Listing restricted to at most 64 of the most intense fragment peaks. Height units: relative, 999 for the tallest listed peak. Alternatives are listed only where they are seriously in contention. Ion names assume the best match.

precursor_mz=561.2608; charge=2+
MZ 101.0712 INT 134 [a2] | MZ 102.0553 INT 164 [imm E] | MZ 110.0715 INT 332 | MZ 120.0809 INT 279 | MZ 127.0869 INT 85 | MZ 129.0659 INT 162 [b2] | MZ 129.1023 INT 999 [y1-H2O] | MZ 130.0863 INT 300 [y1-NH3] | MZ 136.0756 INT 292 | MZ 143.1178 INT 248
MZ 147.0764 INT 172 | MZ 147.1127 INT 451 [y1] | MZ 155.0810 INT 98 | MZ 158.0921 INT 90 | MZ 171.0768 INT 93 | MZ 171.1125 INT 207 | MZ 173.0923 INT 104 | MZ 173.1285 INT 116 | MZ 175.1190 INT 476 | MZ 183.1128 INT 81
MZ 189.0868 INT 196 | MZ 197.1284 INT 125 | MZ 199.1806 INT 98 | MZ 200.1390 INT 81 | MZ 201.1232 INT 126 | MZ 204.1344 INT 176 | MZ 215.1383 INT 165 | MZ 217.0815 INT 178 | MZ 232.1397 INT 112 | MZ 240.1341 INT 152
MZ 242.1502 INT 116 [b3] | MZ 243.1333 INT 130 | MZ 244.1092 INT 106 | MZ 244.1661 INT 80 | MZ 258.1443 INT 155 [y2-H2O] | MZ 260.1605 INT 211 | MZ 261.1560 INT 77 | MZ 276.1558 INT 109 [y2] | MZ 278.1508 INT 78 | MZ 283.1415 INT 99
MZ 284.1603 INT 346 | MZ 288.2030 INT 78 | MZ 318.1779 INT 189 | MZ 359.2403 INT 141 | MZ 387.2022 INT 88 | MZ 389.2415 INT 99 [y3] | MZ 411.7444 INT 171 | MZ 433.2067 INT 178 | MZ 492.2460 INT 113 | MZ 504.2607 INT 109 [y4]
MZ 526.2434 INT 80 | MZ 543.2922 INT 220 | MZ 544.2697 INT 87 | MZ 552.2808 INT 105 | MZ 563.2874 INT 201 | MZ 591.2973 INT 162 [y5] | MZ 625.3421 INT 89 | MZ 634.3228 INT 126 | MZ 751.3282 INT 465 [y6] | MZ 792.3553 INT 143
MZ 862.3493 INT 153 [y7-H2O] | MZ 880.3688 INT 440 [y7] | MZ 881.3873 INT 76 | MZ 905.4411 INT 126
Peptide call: AGLEC[Carbamidomethyl]SDIEK, probability 99%
Calculated mass: 1120.5070 Da
Precursor mass error: +0.0 ppm
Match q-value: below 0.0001
From protein: Kalirin (Kalrn, A2CG49)
Measured neutral mass: 1120.507 Da

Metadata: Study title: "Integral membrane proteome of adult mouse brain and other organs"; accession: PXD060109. Taxon: Mus musculus. Recorded for this sample: genotype: wild type; material: lung; extract: integral membrane fraction (carbonate-extracted); time: adult. The proteins underwent trypsin digestion.